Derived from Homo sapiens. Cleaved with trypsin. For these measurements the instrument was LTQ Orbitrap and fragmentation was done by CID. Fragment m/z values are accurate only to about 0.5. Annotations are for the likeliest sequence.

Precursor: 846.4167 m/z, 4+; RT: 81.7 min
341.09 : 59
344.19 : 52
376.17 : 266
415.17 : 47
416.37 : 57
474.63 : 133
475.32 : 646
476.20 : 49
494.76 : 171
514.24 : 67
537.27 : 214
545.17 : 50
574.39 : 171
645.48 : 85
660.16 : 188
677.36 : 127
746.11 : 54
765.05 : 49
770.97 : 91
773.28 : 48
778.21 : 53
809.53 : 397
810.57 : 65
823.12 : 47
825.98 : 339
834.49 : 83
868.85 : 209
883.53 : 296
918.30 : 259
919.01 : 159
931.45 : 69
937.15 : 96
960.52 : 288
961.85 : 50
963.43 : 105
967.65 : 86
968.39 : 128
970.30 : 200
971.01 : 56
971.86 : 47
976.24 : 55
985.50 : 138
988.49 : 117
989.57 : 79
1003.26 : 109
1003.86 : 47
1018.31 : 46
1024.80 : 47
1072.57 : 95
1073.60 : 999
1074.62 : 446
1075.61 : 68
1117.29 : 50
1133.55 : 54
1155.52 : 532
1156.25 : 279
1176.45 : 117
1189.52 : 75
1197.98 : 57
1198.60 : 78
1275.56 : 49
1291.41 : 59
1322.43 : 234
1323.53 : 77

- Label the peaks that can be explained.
  b8 (1073.60); y2 (475.32); y19++ (1155.52); b8 13C (1074.62); b13++ (809.53); y13++ (825.98); y14++ (883.53); b7 (960.52); y1 (376.17); b8++ (537.27); y7++ (494.76); y3 (574.39); y16++ (985.50); b5 (677.36); y7 (988.49); y4 (645.48); y7 13C (989.57); b2 (416.37); b20++ (1197.98); b19++ (1133.55); y2 13C (476.20)

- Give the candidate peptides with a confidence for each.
  (+229.16)-SVSSSPWLPQDGFDPSDYAEPMDAVVK(+229.16)
Confidence: 99%

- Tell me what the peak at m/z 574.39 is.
  The peak at m/z 574.39 is assigned to y3, which represents the last 3 residues (VVK), charge 1+.

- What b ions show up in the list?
  b2, b5, b7, b8, b13, b19 and b20.